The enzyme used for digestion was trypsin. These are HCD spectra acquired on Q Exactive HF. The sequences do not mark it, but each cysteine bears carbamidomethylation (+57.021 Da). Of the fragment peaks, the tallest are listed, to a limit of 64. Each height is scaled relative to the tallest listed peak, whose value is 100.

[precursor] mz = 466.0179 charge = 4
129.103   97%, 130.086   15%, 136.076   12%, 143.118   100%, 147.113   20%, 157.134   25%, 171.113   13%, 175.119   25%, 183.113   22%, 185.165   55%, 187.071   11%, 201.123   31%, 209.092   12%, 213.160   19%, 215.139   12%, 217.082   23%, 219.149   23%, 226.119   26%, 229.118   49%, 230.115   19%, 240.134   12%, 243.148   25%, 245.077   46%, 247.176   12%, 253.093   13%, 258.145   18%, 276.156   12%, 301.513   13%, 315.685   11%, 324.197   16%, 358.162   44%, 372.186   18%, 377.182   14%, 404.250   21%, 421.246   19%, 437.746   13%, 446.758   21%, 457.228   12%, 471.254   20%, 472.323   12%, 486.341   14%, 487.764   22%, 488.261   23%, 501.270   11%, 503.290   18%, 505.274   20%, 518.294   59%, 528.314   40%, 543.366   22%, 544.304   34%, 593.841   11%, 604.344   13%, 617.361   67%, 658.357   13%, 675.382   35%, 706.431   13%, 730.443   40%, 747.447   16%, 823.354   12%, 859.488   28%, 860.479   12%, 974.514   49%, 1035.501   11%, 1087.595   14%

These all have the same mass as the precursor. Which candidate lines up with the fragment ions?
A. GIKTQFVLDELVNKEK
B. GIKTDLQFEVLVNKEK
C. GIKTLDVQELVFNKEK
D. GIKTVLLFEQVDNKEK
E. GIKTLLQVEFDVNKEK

A fits best. Tally of matched b and y ions: 15 for A, 8 for B, 5 for C, 5 for D and 6 for E.

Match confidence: 0.99
Fragment assignments: y1-H2O (129.10) | y1-NH3 (130.09) | a2 (143.12) | y1 (147.11) | b2 (171.11) | internal VL-CO (185.17) | internal LD-CO (201.12) | internal VL (213.16) | internal DE-CO (217.08) | internal LD (229.12) | internal TQ (230.12) | internal NK (243.15) | internal DE (245.08) | y2-H2O (258.15) | y2 (276.16) | internal LDE (358.16) | internal NKE (372.19) | internal TQF (377.18) | y3 (404.25) | y7-H2O²⁺ (421.25) | internal VLDE (457.23) | internal VNKE (471.25) | y8²⁺ (487.76) | y8²⁺ iso1 (488.26) | y4-NH3 (501.27) | internal KTQF (505.27) | y4 (518.29) | b5 (528.31) | y9²⁺ (544.30) | y10²⁺ (593.84) | y5 (617.36) | b6-NH3 (658.36) | b6 (675.38) | y6 (730.44) | y7 (859.49) | y8 (974.51) | y9 (1087.60)